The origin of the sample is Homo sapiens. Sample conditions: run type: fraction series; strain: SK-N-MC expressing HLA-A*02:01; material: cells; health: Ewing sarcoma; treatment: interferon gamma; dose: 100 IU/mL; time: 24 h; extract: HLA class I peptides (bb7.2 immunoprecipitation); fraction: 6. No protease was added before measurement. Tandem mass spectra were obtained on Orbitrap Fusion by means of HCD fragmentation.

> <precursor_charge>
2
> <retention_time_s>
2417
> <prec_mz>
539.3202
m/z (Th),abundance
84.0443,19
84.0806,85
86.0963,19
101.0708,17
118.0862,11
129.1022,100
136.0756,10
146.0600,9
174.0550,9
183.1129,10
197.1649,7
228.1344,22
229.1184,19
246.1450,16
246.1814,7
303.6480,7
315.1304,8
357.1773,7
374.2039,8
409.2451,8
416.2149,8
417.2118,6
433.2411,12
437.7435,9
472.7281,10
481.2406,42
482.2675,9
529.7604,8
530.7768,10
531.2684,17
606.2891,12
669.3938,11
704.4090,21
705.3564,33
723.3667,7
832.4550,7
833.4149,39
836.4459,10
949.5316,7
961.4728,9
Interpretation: KLIAQDYKV (99%)
Modified residues: none | Calculated monoisotopic mass: 1076.6230 Da | Mass error: +2.6 ppm | Intensity explained: 37% | Bond coverage: 6 of 8 | From protein: Golgi apparatus protein 1 (GLG1, Q92896) | Precursor neutral mass: 1076.626 Da | Order not fixed by the main ion series: A4-D6
Labelled peaks: imm(Q-NH3) 84.0443, imm(K-NH3) 84.0806, imm(L/I) 86.0963, imm(Q) 101.0708, y1 118.0862, imm(Y) 136.0756, y2 246.1814, y3 409.2451, b6 669.3938, y6-H2O 705.3564, y6 723.3667, b7 832.4550, y7 836.4459, y8 949.5316